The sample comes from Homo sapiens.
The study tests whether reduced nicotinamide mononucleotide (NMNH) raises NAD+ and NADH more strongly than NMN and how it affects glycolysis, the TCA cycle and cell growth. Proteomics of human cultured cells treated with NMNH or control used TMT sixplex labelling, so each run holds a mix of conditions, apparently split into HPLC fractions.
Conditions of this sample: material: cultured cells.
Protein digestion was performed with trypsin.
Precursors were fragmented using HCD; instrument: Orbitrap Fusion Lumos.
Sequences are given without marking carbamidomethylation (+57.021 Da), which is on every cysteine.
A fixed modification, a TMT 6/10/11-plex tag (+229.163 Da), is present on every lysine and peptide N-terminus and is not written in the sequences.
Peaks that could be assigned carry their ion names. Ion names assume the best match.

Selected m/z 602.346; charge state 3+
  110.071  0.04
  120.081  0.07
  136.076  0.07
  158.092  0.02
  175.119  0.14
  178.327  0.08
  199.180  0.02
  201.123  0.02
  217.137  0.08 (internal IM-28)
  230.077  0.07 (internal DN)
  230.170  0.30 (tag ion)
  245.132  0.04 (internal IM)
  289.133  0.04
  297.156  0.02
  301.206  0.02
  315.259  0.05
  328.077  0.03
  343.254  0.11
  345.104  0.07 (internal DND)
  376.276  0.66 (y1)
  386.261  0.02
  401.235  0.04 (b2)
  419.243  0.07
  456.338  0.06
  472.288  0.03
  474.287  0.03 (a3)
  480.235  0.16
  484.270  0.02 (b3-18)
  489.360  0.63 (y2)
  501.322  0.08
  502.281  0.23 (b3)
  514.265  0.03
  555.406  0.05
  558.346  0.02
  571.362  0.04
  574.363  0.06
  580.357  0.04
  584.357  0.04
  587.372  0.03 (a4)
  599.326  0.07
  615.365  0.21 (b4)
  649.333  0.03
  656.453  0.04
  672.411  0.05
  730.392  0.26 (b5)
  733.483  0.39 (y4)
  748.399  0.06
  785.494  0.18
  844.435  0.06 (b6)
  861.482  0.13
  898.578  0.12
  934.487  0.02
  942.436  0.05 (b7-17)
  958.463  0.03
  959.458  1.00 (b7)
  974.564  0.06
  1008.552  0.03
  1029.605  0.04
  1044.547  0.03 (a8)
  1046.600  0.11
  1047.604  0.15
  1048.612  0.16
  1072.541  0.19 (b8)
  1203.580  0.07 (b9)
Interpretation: GNTLDNDIMLIK, 99%
Elemental formula: C73[13C]8H139N17[15N]2O24S
Calculated monoisotopic mass: 1804.0170 Da
Share of listed intensity explained: 62%
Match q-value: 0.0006
Source protein: Trypsin (P00761)
Location: 86-97
Organism: Sus scrofa
Order not shown by the fragments: G1-N2